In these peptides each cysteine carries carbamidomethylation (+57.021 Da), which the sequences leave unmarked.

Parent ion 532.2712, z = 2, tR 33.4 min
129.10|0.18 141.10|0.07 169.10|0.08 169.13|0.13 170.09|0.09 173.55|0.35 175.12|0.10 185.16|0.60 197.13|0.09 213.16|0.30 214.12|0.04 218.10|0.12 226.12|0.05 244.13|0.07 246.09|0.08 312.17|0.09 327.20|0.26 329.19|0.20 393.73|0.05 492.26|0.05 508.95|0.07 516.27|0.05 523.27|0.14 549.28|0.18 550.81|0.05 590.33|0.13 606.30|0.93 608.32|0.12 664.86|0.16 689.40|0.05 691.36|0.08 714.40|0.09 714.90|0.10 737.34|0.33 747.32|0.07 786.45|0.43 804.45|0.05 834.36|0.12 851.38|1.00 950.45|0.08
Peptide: LVNMGGYPGR - 99%
Molecular formula: C46H74N14O13S | Calculated monoisotopic mass: 1062.5280 Da | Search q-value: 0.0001 | Neutral mass: 1062.528 Da
Assignments:
- y8, 851.38
- y6, 606.30
- a2, 185.16
- y7, 737.34
- b2, 213.16
- b3, 327.20
- y3, 329.19
- y5, 549.28
- p-H2O²⁺, 523.27
- internal NM-CO, 218.10
- y8-NH3, 834.36
- y1, 175.12
- y3-NH3, 312.17
- internal NM, 246.09
- y9, 950.45
- y4, 492.26
- internal VN, 214.12

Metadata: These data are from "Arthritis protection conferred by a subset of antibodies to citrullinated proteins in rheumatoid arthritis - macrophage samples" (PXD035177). The origin of the sample is Mus musculus. Protein digestion was performed with trypsin. Tandem mass spectra were obtained on Orbitrap Fusion Lumos by means of HCD fragmentation.